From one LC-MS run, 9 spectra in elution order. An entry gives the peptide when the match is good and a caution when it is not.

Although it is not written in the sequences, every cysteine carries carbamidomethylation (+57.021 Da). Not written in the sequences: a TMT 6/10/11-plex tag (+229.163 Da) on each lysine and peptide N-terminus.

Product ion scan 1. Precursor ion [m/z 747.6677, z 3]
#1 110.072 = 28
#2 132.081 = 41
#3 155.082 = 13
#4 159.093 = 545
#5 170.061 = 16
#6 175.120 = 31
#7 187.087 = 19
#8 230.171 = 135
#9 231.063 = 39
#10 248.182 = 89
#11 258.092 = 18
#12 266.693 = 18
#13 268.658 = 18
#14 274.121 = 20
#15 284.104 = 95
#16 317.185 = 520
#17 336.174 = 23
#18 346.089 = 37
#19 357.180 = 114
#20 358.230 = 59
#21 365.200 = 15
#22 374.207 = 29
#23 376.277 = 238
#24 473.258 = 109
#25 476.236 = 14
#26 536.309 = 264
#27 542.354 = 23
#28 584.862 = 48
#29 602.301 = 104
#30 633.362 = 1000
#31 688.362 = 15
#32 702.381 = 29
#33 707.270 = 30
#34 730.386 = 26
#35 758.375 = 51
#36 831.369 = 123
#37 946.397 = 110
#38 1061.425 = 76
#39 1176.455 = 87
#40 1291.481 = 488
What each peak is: none
Candidate: unidentified

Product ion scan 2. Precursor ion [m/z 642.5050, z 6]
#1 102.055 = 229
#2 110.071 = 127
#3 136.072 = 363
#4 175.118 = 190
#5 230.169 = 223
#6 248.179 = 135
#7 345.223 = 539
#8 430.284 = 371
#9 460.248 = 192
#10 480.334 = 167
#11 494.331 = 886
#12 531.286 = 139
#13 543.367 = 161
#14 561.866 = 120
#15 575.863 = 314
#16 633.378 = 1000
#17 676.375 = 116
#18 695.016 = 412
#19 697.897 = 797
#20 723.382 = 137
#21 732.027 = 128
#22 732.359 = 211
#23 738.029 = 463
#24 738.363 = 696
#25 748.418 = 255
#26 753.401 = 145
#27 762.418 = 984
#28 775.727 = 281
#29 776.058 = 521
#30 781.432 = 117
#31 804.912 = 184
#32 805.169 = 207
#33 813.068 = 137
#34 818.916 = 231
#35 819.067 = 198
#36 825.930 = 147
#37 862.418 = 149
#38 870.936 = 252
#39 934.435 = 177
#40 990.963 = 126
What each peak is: 175.12 y1 +R; 345.22 y3 +GL; 460.25 y4 +D; 531.29 y5 +A; 870.94 y16²⁺; 695.02 y19³⁺ +GER; 738.03 y20³⁺ +E; 775.73 y21³⁺ +L; 430.28 b2 +SI; 543.37 b3 +L; 494.33 b5²⁺ +SK; 575.86 b6²⁺ +Y; 633.38 b7²⁺ +D; 697.90 b8²⁺ +E; 762.42 b9²⁺ +E; 862.42 y16-NH3²⁺; 723.38 int(SKYD); 102.06 E immonium; 110.07 H immonium; 230.17 intact tag; 738.36 y20³⁺+i; 776.06 y21³⁺+i
Candidate: SILSKYDEELEGERPHSFRLEQGGTADGLR with an M+2 precursor
Estimated probability: 98%
Not ruled out: none

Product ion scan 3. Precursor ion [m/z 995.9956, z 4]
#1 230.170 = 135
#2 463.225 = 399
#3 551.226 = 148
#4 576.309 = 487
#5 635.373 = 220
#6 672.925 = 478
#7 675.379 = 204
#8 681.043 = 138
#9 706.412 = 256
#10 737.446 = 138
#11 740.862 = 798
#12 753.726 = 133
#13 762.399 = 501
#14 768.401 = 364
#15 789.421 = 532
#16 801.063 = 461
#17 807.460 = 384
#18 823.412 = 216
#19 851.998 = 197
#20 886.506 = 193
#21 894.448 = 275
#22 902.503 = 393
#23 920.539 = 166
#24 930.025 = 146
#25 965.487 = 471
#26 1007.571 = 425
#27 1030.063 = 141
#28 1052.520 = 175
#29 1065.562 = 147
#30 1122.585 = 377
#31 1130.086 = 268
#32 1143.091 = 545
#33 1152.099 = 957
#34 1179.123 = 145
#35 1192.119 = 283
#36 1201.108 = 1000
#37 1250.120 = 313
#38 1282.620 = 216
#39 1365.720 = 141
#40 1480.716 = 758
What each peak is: 463.23 y4; 576.31 y5 +L; 675.38 y6 +V; 789.42 y7 +N; 902.50 y8 +L; 1065.56 y9 +Y; 1122.59 y10 +G; 1282.62 y11 +C; 1480.72 y13 +PT; 740.86 y13²⁺; 672.93 b6²⁺; 737.45 b7²⁺ +E; 852.00 b9²⁺ +QT; 801.06 b15³⁺; 886.51 b10-H3PO4²⁺; 930.03 b11-H3PO4²⁺; 1030.06 b13-H3PO4²⁺; 1152.10 b15-H3PO4²⁺; 230.17 intact tag
Candidate: KKPSTDEQTS[Phospho]SAEEDVPTCGYLNVLSNSR with an M+1 precursor
Estimated probability: 70%
Not ruled out: KKPSTDEQTSS[Phospho]AEEDVPTCGYLNVLSNSR with an M+1 precursor, 25%; KKPSTDEQT[Phospho]SSAEEDVPTCGYLNVLSNSR with an M+1 precursor, 5%
Too few site-determining ions to place the modification firmly.

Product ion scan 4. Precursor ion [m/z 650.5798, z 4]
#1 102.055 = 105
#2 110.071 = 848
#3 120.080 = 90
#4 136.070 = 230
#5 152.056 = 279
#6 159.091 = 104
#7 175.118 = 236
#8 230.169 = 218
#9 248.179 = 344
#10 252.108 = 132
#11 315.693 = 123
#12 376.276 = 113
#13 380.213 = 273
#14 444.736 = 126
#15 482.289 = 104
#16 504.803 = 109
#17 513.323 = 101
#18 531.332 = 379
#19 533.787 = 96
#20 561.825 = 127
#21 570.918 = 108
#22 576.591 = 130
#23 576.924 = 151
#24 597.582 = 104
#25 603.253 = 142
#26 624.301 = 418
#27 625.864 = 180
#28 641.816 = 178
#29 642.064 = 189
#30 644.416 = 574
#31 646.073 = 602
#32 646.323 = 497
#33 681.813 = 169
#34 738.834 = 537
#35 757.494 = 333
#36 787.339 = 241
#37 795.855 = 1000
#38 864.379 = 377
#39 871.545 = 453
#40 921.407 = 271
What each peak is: 175.12 y1 +R; 315.69 y4²⁺ +RLW; 380.21 y5²⁺ +E; 444.74 y6²⁺ +E; 624.30 y9²⁺ +TEE; 681.81 y10²⁺ +D; 738.83 y11²⁺ +N; 795.86 y12²⁺ +N; 864.38 y13²⁺ +H; 576.59 y13³⁺; 921.41 y14²⁺ +N; 531.33 b3 +LST; 644.42 b4 +L; 757.49 b5 +L; 871.55 b6 +N; 504.80 b7²⁺ +H; 561.83 b8²⁺ +N; 787.34 y12-NH3²⁺; 513.32 b3-H2O; 646.07 p-NH3⁴⁺; 252.11 int(NH); 102.06 E immonium; 110.07 H immonium; 159.09 W immonium; 230.17 intact tag; 576.92 y13³⁺+i; 646.32 p-NH3⁴⁺+i
Candidate: LSTLLNHNNDTEEEERLWR with an M+1 precursor
Estimated probability: 99%
Not ruled out: none

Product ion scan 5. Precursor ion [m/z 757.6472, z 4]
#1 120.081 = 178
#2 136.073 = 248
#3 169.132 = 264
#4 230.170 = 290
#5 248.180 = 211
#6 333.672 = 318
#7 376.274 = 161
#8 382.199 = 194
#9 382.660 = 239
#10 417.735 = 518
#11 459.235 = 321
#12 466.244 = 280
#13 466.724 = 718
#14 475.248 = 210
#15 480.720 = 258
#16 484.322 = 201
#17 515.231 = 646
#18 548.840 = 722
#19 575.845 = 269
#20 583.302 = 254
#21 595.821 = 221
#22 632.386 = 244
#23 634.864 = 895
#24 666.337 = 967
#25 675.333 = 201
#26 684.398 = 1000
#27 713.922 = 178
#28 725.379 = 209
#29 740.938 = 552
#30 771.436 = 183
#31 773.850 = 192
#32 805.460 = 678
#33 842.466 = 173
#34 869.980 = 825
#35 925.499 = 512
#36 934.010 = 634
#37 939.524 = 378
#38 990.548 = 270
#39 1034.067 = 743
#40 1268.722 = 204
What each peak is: 376.27 y1 +K; 548.84 y5²⁺; 1268.72 y7 +GD; 634.86 y7²⁺; 684.40 y8²⁺ +V; 740.94 y9²⁺ +I; 805.46 y10²⁺ +E; 869.98 y11²⁺ +E; 934.01 y12²⁺ +Q; 990.55 y13²⁺ +I; 1034.07 y14²⁺ +S; 583.30 b3 +ESH; 382.66 b4²⁺ +T[Phospho]; 480.72 b6²⁺ +PV; 773.85 b11²⁺; 925.50 y12-NH3²⁺; 666.34 b4-H3PO4; 333.67 b4-H3PO4²⁺; 382.20 b5-H3PO4²⁺; 475.25 b7-H3PO4²⁺; 515.23 b7-H2O²⁺; 595.82 b9-H3PO4²⁺; 120.08 F immonium; 230.17 intact tag
Candidate: ESHT[Phospho]PVSIQEEIVGDFKSEK with an M+1 precursor
Estimated probability: 85%
Not ruled out: ES[Phospho]HTPVSIQEEIVGDFKSEK with an M+1 precursor, 10%
Too few site-determining ions to place the modification firmly.

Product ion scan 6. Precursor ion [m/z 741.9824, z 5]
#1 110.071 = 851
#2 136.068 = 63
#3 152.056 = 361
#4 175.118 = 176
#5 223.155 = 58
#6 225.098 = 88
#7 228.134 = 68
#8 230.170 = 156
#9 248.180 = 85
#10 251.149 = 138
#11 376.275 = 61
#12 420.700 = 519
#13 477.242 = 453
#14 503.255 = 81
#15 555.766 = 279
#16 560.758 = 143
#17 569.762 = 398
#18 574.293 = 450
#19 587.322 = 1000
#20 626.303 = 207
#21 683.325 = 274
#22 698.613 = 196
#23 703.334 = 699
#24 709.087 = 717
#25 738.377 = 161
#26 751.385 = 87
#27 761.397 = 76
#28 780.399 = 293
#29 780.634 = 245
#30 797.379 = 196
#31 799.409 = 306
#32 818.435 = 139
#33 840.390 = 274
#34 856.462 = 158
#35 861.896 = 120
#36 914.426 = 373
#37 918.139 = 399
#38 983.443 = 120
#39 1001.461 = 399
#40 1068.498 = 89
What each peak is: 175.12 y1 +R; 503.26 y4 +QAE; 574.29 y5 +A; 703.33 y6 +E; 840.39 y7 +H; 420.70 y7²⁺; 477.24 y8²⁺ +L; 1068.50 y9 +D; 818.44 y19³⁺; 587.32 b3 +ELD; 914.43 b6 +PDD; 1001.46 b7 +S; 569.76 b8²⁺ +H; 626.30 b9²⁺ +L; 683.33 b10²⁺ +N; 797.38 b12²⁺ +LD; 861.90 b13²⁺ +E; 983.44 b7-H2O; 560.76 b8-H2O²⁺; 223.16 int(HL-CO); 225.10 int(SH); 228.13 int(LN); 251.15 int(HL); 110.07 H immonium; 230.17 intact tag
Candidate: ELDPDDSHLNLDETTKLLQDLHEAQAER with an M+2 precursor
Estimated probability: 95%
Not ruled out: ELDPDDSHLNLDETTKLLQ[Deamidated]DLHEAQAER with an M+1 precursor, 5%
A deamidated peptide is hard to tell from a heavier isotope of the unmodified one.

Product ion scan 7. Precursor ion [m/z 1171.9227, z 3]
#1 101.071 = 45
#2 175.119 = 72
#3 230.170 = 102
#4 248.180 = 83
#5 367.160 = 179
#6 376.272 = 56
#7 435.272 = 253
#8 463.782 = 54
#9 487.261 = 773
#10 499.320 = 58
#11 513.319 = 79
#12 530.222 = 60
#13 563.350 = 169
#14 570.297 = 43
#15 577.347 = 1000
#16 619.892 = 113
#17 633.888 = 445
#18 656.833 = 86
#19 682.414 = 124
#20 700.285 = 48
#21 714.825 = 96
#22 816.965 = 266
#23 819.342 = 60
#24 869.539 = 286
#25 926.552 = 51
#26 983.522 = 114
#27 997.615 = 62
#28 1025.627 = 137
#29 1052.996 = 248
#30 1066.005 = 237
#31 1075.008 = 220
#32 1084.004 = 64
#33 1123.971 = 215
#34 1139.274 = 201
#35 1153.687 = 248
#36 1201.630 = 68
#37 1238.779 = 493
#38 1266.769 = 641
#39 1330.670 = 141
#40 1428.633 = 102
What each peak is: 175.12 y1 +R; 487.26 y5; 714.83 y14²⁺; 869.54 b6; 435.27 b6²⁺; 926.55 b7 +G; 463.78 b7²⁺; 1025.63 b8 +V; 513.32 b8²⁺; 1153.69 b9 +Q; 577.35 b9²⁺; 1266.77 b10 +L; 633.89 b10²⁺; 682.41 b11²⁺ +P; 816.97 b14²⁺ +PGD; 570.30 y6-H3PO4; 1330.67 y14-H3PO4; 1075.01 y22-H3PO4²⁺; 983.52 b17-H2O²⁺; 1238.78 a10; 367.16 int(PPGD); 530.22 int(PPGDY); 101.07 Q immonium; 230.17 intact tag
Candidate: RVVLGDGVQLPPGDYSTTPGGTLFSTT[Phospho]PGGTR with an M+1 precursor
Estimated probability: 80%
Not ruled out: RVVLGDGVQLPPGDYSTTPGGTLFS[Phospho]TTPGGTR with an M+1 precursor, 5%
Too few site-determining ions to place the modification firmly.

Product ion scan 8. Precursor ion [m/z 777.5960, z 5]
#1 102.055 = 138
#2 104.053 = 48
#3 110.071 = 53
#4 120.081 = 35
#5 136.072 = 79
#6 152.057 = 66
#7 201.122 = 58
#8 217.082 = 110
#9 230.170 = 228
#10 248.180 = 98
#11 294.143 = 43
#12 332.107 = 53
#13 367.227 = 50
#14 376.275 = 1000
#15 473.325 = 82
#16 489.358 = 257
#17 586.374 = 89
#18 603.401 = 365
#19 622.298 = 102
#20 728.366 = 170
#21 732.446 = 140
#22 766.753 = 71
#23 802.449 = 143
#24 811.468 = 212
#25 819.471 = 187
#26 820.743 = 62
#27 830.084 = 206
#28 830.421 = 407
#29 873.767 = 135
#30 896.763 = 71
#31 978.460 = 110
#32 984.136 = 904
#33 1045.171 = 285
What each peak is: 376.28 y1 +K; 489.36 y2 +I; 603.40 y3 +N; 732.45 y4 +E; 819.47 y5 +S; 367.23 b1 +H; 811.47 b10²⁺; 830.08 b16³⁺; 873.77 b17³⁺ +M; 984.14 b20³⁺ +SED; 586.37 y3-NH3; 802.45 y5-NH3; 201.12 int(LS); 217.08 int(SE); 332.11 int(SED); 102.06 E immonium; 104.05 M immonium; 110.07 H immonium; 230.17 intact tag; 830.42 b16³⁺+i
Candidate: HLEEQIAKVDREYEECMSEDLSENIK with an M+2 precursor
Estimated probability: 90%
Not ruled out: none

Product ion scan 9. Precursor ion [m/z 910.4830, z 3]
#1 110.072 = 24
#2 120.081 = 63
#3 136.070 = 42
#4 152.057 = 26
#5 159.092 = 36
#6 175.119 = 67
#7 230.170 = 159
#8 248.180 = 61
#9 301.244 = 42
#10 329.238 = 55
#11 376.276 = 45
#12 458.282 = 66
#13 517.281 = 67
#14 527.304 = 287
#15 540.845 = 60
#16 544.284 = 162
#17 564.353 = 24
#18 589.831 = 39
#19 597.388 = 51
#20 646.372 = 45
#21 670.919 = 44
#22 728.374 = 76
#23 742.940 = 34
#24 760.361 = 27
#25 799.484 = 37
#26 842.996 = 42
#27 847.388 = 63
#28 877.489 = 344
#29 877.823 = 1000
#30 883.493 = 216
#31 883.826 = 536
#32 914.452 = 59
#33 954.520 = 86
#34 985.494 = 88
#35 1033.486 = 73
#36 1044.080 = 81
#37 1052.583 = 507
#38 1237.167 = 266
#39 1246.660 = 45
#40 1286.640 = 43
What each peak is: 175.12 y1 +R; 544.28 y5; 760.36 y7 +SE; 847.39 y8 +S; 1033.49 y10 +SV; 954.52 y16²⁺; 1052.58 y18²⁺ +PV; 329.24 b1 +V; 458.28 b2 +E; 589.83 b6²⁺; 646.37 b7²⁺ +L; 527.30 b3-H3PO4; 540.85 b6-H3PO4²⁺; 597.39 b7-H3PO4²⁺; 670.92 b8-H3PO4²⁺; 742.94 b10-H3PO4²⁺; 799.48 b11-H3PO4²⁺; 843.00 b12-H3PO4²⁺; 1044.08 b16-H3PO4²⁺; 301.24 a1; 877.49 p-H3PO4³⁺; 120.08 F immonium; 230.17 intact tag; 877.82 p-H3PO4³⁺+i
Candidate: VES[Phospho]PVKLFSGLSVSSEGPSQR with an M+1 precursor
Estimated probability: 99%
Not ruled out: none

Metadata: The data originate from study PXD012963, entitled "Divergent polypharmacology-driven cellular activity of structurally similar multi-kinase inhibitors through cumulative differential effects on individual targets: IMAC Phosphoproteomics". Sample from Homo sapiens. The study compares two structurally related multi-kinase inhibitors, foretinib and cabozantinib, in lung cancer cells to explain their different anticancer activity. This dataset holds IMAC phosphoproteomics of H1155 cells treated with either drug or DMSO in duplicate, with all six samples combined in one TMT 6-plex pool and split into fractions. Recorded for this sample: strain: NCI-H1155; material: cells; health: lung cancer cell line; dose: 1 µM; time: 3 h; extract: IMAC phosphopeptide enrichment; tmt channels: DMSO vehicle, foretinib, cabozantinib (duplicates each). Digest: trypsin. Note that the instrument was Q Exactive.